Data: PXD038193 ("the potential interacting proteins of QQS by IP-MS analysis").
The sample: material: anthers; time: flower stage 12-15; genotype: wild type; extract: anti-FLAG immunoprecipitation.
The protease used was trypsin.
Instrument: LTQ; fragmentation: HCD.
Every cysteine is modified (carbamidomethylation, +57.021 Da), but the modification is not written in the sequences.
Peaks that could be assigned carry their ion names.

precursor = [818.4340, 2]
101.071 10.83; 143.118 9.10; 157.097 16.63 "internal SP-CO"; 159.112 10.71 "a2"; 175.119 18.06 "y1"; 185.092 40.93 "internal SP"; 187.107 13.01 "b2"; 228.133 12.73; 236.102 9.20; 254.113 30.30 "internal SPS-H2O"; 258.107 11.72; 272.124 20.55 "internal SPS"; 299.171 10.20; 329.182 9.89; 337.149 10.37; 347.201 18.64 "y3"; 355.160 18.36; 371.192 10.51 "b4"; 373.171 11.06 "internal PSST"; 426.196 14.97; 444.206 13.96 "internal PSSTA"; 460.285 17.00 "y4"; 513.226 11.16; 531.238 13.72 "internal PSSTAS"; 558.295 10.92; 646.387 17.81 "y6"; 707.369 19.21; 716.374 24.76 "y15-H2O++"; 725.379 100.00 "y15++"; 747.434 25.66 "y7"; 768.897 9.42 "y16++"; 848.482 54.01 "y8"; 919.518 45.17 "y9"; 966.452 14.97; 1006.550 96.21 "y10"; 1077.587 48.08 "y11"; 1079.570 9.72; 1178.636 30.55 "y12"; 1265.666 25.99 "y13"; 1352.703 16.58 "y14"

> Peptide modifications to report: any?
Negative.

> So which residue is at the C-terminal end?
It is arginine (R).

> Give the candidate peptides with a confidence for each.
VSPSSTASATTSVLTAR - 99%